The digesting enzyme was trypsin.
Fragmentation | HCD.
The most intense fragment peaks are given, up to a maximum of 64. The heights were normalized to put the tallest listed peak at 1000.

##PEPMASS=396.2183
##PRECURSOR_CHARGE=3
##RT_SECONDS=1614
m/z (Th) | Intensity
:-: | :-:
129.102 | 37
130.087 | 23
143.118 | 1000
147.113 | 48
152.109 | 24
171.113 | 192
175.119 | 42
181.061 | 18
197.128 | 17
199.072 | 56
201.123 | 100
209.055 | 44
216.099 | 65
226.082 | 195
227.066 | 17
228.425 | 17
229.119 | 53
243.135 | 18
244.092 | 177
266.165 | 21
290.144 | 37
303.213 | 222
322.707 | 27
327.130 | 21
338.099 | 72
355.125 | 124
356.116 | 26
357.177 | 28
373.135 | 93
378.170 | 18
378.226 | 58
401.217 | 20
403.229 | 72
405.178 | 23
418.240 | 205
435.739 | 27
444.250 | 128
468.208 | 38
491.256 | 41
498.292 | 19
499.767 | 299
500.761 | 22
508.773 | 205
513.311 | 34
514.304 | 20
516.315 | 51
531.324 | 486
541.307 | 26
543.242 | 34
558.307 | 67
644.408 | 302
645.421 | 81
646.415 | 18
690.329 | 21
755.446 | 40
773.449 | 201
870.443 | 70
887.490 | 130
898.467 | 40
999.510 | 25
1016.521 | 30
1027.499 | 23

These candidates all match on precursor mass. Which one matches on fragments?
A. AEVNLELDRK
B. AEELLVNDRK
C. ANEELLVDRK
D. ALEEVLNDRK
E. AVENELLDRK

E = AVENELLDRK.

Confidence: confident, 99%
Interpreted peaks: y1-18 at 129.102, y1-17 at 130.087, a2 at 143.118, y1 at 147.113, y2^2 at 152.109, b2 at 171.113, internal VE-28 at 201.123, internal EN-28 at 216.099, internal EN-18 at 226.082, internal VE at 229.119, internal EL at 243.135, internal EN at 244.092, y4^2 at 266.165, y2 at 303.213, y5^2 at 322.707, internal ENE-18 at 355.125, internal NEL at 357.177, internal ENE at 373.135, y6-18^2 at 378.226, y3-17 at 401.217, y3 at 418.240, y7-17^2 at 435.739, y7^2 at 444.250, y8-18^2 at 499.767, y8^2 at 508.773, y4-18 at 513.311, y4-17 at 514.304, y4 at 531.324, b5 at 543.242, y9^2 at 558.307, y5 at 644.408, y6-18 at 755.446, y6 at 773.449, y7 at 887.490, y8-17 at 999.510, y8 at 1016.521